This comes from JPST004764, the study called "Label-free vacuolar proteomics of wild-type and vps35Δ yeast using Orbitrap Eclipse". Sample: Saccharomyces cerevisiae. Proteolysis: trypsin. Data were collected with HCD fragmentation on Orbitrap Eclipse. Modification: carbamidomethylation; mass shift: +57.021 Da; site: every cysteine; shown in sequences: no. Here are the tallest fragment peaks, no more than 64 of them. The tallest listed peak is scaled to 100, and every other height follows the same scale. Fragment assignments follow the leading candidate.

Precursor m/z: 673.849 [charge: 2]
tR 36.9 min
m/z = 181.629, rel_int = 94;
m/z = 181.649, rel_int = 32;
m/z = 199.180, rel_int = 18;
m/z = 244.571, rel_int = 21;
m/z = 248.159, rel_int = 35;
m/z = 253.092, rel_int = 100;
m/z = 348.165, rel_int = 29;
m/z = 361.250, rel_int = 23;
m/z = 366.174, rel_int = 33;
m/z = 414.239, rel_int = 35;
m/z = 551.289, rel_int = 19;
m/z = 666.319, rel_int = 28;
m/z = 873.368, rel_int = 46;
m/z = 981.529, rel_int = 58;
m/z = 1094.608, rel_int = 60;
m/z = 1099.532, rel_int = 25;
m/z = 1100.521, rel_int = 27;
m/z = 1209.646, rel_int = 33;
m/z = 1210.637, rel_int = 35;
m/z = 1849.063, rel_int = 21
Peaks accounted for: 248.159: y2 | 361.250: y3 | 981.529: y9 | 1094.608: y10 | 1209.646: y11 | 253.092: b2 | 366.174: b3 | 873.368: b8 | 1099.532: b10 | 348.165: b3-18
Rank 1: HDISGTDFLLTK, very high
Modifications: none
Monoisotopic mass: 1345.6878 Da
Bonds covered: 6 of 11
Protein match: Transcription initiation factor TFIID subunit 1 (TAF1, P46677)
Precursor neutral mass: 1345.683 Da
Stretches of unproven order: S4-F8, T11-K12